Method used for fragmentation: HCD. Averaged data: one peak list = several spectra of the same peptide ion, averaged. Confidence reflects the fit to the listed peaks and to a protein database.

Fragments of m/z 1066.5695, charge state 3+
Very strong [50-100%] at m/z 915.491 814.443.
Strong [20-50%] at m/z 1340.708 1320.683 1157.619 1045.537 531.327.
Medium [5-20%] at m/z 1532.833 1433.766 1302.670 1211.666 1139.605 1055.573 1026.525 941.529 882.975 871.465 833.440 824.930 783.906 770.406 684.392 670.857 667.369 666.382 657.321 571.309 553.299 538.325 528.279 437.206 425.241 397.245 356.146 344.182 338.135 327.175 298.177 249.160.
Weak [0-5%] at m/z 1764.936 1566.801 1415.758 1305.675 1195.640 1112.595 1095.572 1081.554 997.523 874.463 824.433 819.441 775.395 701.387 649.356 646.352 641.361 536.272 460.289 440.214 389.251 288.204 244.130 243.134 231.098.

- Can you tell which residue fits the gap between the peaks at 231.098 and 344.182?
  The distance between the peaks is 113.084, which fits the residue mass of leucine or isoleucine (L/I), 113.084.

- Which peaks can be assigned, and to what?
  [(288.204, "y(2) +LR"), (389.251, "y(3) +T"), (460.289, "y(4) +A"), (531.327, "y(5) +A"), (646.352, "y(6) +D"), (814.443, "y(8) +PA"), (915.491, "y(9) +T"), (1157.619, "y(11) +LE"), (1320.683, "y(12) +Y"), (1433.766, "y(13) +L"), (1532.833, "y(14) +V"), (231.098, "b(2) +ET"), (344.182, "b(3) +L"), (571.309, "b(5) +NL"), (684.392, "b(6) +L"), (941.529, "b(8) +KE"), (1055.573, "b(9) +N"), (1112.595, "b(10) +G"), (1211.666, "b(11) +V"), (1340.708, "b(12) +E"), (670.857, "b(12)²⁺"), (1566.801, "b(14) +PE"), (783.906, "b(14)²⁺"), (833.440, "b(15)²⁺ +V"), (1764.936, "b(16) +V"), (882.975, "b(16)²⁺"), (1026.525, "y(10)-H2O"), (1139.605, "y(11)-H2O"), (1302.670, "y(12)-H2O"), (1415.758, "y(13)-H2O"), (440.214, "b(4)-H2O"), (553.299, "b(5)-H2O"), (666.382, "b(6)-H2O"), (667.369, "b(6)-NH3"), (1095.572, "b(10)-NH3"), (775.395, "b(14)-NH3²⁺"), (824.433, "b(15)-H2O²⁺"), (824.930, "b(15)-NH3²⁺"), (874.463, "b(16)-NH3²⁺"), (243.134, "int. LE"), (244.130, "int. AAT"), (338.135, "int. EPE-H2O"), (356.146, "int. EPE"), (425.241, "int. PEVV"), (538.325, "int. PEVVL"), (701.387, "int. PEVVLY")]

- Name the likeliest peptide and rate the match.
  ETLNLLKENGVEPEVVLYLETPADAATLR (confidence 99%)

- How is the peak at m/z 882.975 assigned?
  The peak at m/z 882.975 comes from b(16)²⁺, that is, the first 16 residues (ETLNLLKENGVEPEVV), charge 2+.